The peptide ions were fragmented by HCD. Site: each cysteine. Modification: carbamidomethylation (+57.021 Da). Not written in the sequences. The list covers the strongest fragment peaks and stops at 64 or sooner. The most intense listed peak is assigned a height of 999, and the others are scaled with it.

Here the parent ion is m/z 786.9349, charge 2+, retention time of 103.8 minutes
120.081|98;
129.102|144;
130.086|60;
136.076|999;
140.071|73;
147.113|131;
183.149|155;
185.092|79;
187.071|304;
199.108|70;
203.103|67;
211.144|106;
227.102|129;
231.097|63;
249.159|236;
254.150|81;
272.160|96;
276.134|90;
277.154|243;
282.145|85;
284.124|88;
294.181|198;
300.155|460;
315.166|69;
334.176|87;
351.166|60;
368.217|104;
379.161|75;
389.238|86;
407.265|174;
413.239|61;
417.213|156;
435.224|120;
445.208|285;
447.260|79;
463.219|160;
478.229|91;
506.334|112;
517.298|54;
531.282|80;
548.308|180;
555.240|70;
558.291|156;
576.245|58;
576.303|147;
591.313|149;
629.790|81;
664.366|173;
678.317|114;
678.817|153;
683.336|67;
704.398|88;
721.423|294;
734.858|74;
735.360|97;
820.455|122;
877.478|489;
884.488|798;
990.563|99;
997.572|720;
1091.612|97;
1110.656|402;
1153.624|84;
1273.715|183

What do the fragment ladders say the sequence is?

Converting the precursor at m/z 786.9349 (2+) to neutral mass gives 1571.855 Da.

y series, C-terminal residue first, counted from water plus a proton (19.018):
y1 147.113: +128.095 = K
y2 294.181: +147.068 = F
y3 407.265: +113.084 = L/I
y4 506.334: +99.069 = V
y6 721.423: +215.089 = tentatively N + T, or Q + S, order unknown
y7 884.488: +163.065 = Y
y8 997.572: +113.084 = L/I
y9 1110.656: +113.084 = L/I
y10 1273.715: +163.059 = Y
From the final y ion to the full peptide (MH+): 299.15 = tentatively L/I + W, order unknown

The b series is read from the N-terminus and starts from a proton (1.007):
b? 187.071: +186.064 = tentatively W, or A + D, or E + G, order unknown
b? 300.155: +113.084 = L/I
b? 463.219: +163.064 = Y
b? 576.303: +113.084 = L/I

These singly charged ions give only part of the sequence: <gap 186.064>LYLLY<gap 215.089>VLFK. Mass does not tell L from I, so L stands for either.

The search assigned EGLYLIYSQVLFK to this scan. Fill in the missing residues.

Gap 186.064 -> EG (186.064)
Gap 215.089 -> SQ (215.091)
Calculated mass 1571.860 Da; observed 1571.855 Da.

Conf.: confident, 99%
Assigned peaks: [(120.081, "immonium F"), (129.102, "y1-H2O+"), (130.086, "y1-NH3+"), (136.076, "immonium Y"), (147.113, "y1+"), (187.071, "b2+"), (272.160, "a3+"), (277.154, "y2-NH3+"), (282.145, "b3-H2O+"), (294.181, "y2+"), (300.155, "b3+"), (315.166, "int(SQV)"), (334.176, "int(GLY)"), (379.161, "int(YSQ)"), (407.265, "y3+"), (435.224, "a4+"), (445.208, "b4-H2O+"), (447.260, "int(GLYL)"), (463.219, "b4+"), (478.229, "int(YSQV)"), (506.334, "y4+"), (548.308, "a5+"), (558.291, "b5-H2O+"), (576.303, "b5+"), (704.398, "y6-NH3+"), (721.423, "y6+"), (884.488, "y7+"), (997.572, "y8+"), (1110.656, "y9+"), (1273.715, "y10+")]